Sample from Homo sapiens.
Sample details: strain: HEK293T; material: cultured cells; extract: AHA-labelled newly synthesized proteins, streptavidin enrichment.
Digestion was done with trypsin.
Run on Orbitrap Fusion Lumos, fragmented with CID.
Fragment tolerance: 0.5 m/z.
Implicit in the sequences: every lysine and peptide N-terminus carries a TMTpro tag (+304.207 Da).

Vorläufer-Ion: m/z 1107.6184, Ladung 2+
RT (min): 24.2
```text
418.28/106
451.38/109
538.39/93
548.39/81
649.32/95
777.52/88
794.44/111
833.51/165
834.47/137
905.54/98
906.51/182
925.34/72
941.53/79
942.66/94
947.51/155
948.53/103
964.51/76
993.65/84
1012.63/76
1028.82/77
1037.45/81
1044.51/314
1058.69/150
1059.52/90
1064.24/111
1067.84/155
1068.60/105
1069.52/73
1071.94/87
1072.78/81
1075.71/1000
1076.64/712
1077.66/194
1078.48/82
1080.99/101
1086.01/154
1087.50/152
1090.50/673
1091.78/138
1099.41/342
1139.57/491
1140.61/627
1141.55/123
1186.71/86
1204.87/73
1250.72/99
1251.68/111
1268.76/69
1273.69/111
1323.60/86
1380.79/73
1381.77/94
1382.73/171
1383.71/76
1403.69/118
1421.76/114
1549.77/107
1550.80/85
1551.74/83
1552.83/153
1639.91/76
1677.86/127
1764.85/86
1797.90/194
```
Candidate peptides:
1) LGTSGLNQPTFQQSK (prob. 99%)
Chemical formula: C85[13C]14H162N22[15N]4O30
Calculated mass: 2213.2301 Da
Mass error: -3.6 ppm
Share of listed intensity explained: 39%
Cleavages seen: 8 of 14
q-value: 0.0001
Protein: CCR4-NOT transcription complex subunit 1 (CNOT1, A5YKK6)
Protein positions: 809-823
Organism: Homo sapiens
Neutral mass: 2213.222 Da
Stretches of unproven order: G2-L6, P9-T10
Ions assigned: 451.38 (y1), 538.39 (y2), 794.44 (y4), 941.53 (y5), 1139.57 (y7), 1381.77 (y9), 418.28 (b1), 833.51 (b6), 947.51 (b7), 1075.71 (b8), 1273.69 (b10), 649.32 (y3-NH3), 1250.72 (y8-NH3), 1403.69 (b11-NH3), 548.39 (a3), 1099.41 (precursor-NH3++), 948.53 (b7 isotope), 1076.64 (b8 isotope)